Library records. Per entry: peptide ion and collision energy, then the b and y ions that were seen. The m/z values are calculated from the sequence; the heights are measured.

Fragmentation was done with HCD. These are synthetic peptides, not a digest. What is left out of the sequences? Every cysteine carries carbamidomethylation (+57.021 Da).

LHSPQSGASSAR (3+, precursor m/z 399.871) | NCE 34
mz: 175.12; intensity: 5439; label: y1
mz: 246.16; intensity: 1200; label: y2
mz: 251.15; intensity: 4909; label: b2
mz: 282.15; intensity: 977; label: b5++
mz: 333.19; intensity: 2944; label: y3
mz: 338.18; intensity: 3542; label: b3
mz: 420.22; intensity: 9999; label: y4
mz: 491.26; intensity: 4309; label: y5
mz: 548.28; intensity: 3681; label: y6
mz: 635.31; intensity: 5214; label: y7

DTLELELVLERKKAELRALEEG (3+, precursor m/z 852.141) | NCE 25
mz: 217.08; intensity: 2868; label: b2
mz: 330.17; intensity: 1684; label: b3
mz: 459.21; intensity: 5185; label: b4
mz: 558.31; intensity: 2284; label: y10++
mz: 572.29; intensity: 1793; label: b5
mz: 674.35; intensity: 651; label: y6
mz: 700.40; intensity: 3274; label: y12++
mz: 701.34; intensity: 1841; label: b6
mz: 764.93; intensity: 2510; label: y13++
mz: 784.46; intensity: 7294; label: b13++
mz: 787.43; intensity: 1352; label: y7
mz: 814.42; intensity: 3711; label: b7
mz: 819.97; intensity: 1937; label: b14++
mz: 821.47; intensity: 6742; label: y14++
mz: 871.00; intensity: 5527; label: y15++
mz: 884.50; intensity: 1926; label: b15++
mz: 913.49; intensity: 833; label: b8
mz: 916.47; intensity: 644; label: y8
mz: 927.54; intensity: 6352; label: y16++
mz: 941.04; intensity: 667; label: b16++
mz: 987.51; intensity: 3203; label: y9
mz: 992.07; intensity: 9999; label: y17++
mz: 1048.61; intensity: 9511; label: y18++
mz: 1113.13; intensity: 9618; label: y19++
mz: 1115.61; intensity: 1374; label: y10
mz: 1169.67; intensity: 2444; label: y20++
mz: 1175.67; intensity: 637; label: b20++

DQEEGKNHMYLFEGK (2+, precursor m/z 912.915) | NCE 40
mz: 147.11; intensity: 3610; label: y1
mz: 204.13; intensity: 9999; label: y2
mz: 244.09; intensity: 7016; label: b2
mz: 333.18; intensity: 3327; label: y3
mz: 373.14; intensity: 1478; label: b3
mz: 444.22; intensity: 568; label: y7++
mz: 469.70; intensity: 1671; label: b8++
mz: 480.25; intensity: 2434; label: y4
mz: 535.22; intensity: 721; label: b9++
mz: 593.33; intensity: 864; label: y5
mz: 756.39; intensity: 848; label: y6
mz: 938.40; intensity: 1300; label: b8
mz: 1024.49; intensity: 606; label: y8

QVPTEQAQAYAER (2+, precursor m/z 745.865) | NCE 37
mz: 175.12; intensity: 1362; label: y1
mz: 228.13; intensity: 942; label: b2
mz: 304.16; intensity: 178; label: y2
mz: 375.20; intensity: 904; label: y3
mz: 538.26; intensity: 1271; label: y4
mz: 609.30; intensity: 1744; label: y5
mz: 632.30; intensity: 611; label: y11++
mz: 737.36; intensity: 1898; label: y6
mz: 808.39; intensity: 3130; label: y7
mz: 936.45; intensity: 2954; label: y8
mz: 1065.50; intensity: 2590; label: y9
mz: 1166.54; intensity: 2680; label: y10
mz: 1263.60; intensity: 9999; label: y11

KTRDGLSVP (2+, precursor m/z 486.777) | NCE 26
mz: 116.07; intensity: 5371; label: y1
mz: 215.14; intensity: 387; label: y2
mz: 336.20; intensity: 159; label: b6++
mz: 379.71; intensity: 621; label: b7++
mz: 415.26; intensity: 3025; label: y4
mz: 429.25; intensity: 9999; label: b8++
mz: 501.28; intensity: 254; label: b4
mz: 671.38; intensity: 364; label: b6
mz: 758.42; intensity: 597; label: b7
mz: 844.45; intensity: 309; label: y8
mz: 857.48; intensity: 5493; label: b8

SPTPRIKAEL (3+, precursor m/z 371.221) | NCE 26
mz: 132.10; intensity: 4670; label: y1
mz: 185.09; intensity: 2229; label: b2
mz: 261.14; intensity: 296; label: y2
mz: 332.18; intensity: 293; label: y3
mz: 413.76; intensity: 5307; label: y7++
mz: 460.28; intensity: 945; label: y4
mz: 464.28; intensity: 9829; label: y8++
mz: 512.81; intensity: 9999; label: y9++
mz: 826.51; intensity: 3202; label: y7
mz: 927.56; intensity: 289; label: y8

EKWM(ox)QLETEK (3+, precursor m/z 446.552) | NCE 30
mz: 147.11; intensity: 5297; label: y1
mz: 189.11; intensity: 238; label: y3++
mz: 258.14; intensity: 2600; label: b2
mz: 276.16; intensity: 2176; label: y2
mz: 310.17; intensity: 186; label: y5++
mz: 377.20; intensity: 7670; label: y3
mz: 506.25; intensity: 9999; label: y4
mz: 604.80; intensity: 640; label: y9++
mz: 619.33; intensity: 4853; label: y5
mz: 719.32; intensity: 617; label: b5
mz: 747.39; intensity: 1219; label: y6
mz: 894.42; intensity: 269; label: y7

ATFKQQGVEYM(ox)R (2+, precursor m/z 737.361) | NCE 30
mz: 173.09; intensity: 1076; label: b2
mz: 175.12; intensity: 2583; label: y1
mz: 320.16; intensity: 400; label: b3
mz: 448.26; intensity: 1577; label: b4
mz: 485.22; intensity: 2290; label: y3
mz: 576.31; intensity: 4104; label: b5
mz: 577.78; intensity: 5986; label: y9++
mz: 614.26; intensity: 3108; label: y4
mz: 651.32; intensity: 6357; label: y10++
mz: 701.84; intensity: 1864; label: y11++
mz: 704.37; intensity: 2502; label: b6
mz: 713.33; intensity: 605; label: y5
mz: 770.35; intensity: 7958; label: y6
mz: 860.46; intensity: 1169; label: b8
mz: 898.41; intensity: 7328; label: y7
mz: 989.51; intensity: 380; label: b9
mz: 1026.47; intensity: 9999; label: y8
mz: 1154.56; intensity: 1709; label: y9
mz: 1301.63; intensity: 400; label: y10